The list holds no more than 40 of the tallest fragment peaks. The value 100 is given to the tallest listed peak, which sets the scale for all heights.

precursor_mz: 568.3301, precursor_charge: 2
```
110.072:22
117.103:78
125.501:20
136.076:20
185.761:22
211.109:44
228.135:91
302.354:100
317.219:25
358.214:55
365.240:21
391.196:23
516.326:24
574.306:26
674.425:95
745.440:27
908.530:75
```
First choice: VQYAPFLLGK
Probability correct: 0.90
PTMs: none; Molecular formula: C56H86N12O13; Error: +1.7 ppm; Intensity explained: 56%; Cleavages seen: 4 of 9; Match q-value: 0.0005; Protein match: Non-classical export protein 1 (NCE101, Q02820); Residues: 2-11; Measured neutral mass: 1134.646 Da
Peak annotations:
```
110.072:22 <n/a>
117.103:78 <n/a>
125.501:20 <n/a>
136.076:20 <Imm-Y>
185.761:22 <n/a>
211.109:44 <b(2)-NH3>
228.135:91 <b(2)>
302.354:100 <n/a>
317.219:25 <y(3)>
358.214:55 <int(PFL)>
365.240:21 <n/a>
391.196:23 <b(3)>
516.326:24 <n/a>
574.306:26 <n/a>
674.425:95 <y(6)>
745.440:27 <n/a>
908.530:75 <y(8)>
```

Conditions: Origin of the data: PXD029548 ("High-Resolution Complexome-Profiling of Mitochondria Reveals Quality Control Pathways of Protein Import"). Taxonomy: Saccharomyces cerevisiae. The sample: material: isolated mitochondria; extract: digitonin-solubilised protein complexes, blue native gel slice; fraction: gel slice 113. Digested with trypsin. Mass spectrometer: Orbitrap Exploris 480.